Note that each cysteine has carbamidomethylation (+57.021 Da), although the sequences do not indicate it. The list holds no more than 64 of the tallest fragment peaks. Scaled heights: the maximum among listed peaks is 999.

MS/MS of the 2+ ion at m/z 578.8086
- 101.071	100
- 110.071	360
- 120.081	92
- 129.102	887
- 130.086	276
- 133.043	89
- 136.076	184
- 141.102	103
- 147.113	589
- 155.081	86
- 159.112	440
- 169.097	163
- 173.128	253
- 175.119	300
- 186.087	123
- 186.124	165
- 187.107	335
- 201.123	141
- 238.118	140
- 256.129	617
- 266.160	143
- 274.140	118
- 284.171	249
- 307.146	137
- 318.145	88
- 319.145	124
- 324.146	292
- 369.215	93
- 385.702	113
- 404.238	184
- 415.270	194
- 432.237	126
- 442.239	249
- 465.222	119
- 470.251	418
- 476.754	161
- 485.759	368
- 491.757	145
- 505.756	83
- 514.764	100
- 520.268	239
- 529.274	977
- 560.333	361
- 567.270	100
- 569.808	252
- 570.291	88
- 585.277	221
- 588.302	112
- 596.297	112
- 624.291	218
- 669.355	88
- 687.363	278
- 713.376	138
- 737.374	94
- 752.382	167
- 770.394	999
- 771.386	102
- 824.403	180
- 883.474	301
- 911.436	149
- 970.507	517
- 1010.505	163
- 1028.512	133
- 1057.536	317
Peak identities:
  147.11 y1 +K
  284.17 y2 +H
  470.25 y3 +W
  585.28 y4 +D
  713.38 y5 +K
  770.39 y6 +G
  385.70 y6(2+)
  883.47 y7 +L
  442.24 y7(2+)
  970.51 y8 +S
  485.76 y8(2+)
  1057.54 y9 +S
  529.27 y9(2+)
  187.11 b2 +VS
  274.14 b3 +S
  687.36 b7
  1010.51 b9 +WH
  505.76 b9(2+)
  129.10 y1-18
  130.09 y1-17
  266.16 y2-18
  567.27 y4-18
  752.38 y6-18
  476.75 y8-18(2+)
  520.27 y9-18(2+)
  169.10 b2-18
  256.13 b3-18
  369.22 b4-18
  669.36 b7-18
  159.11 a2
  569.81 precursor-18(2+)
  570.29 precursor-17(2+)
  173.13 SL-28 internal
  186.12 GK internal
  201.12 SL internal
  324.15 WH internal
  110.07 imm(H)
Best hit: VSSLGKDWHK
Confidence: secure, 99%
Chemical formula: C52H81N15O15
Share of listed intensity explained: 74%
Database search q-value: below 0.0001
Source protein: Cysteine-rich protein 2 (Crip2, Q9DCT8)
Taxon: Mus musculus
Precursor neutral mass: 1155.603 Da
Order taken from the database: none

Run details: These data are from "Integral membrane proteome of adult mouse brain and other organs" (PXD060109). The sample material stems from Mus musculus. Protease used: trypsin.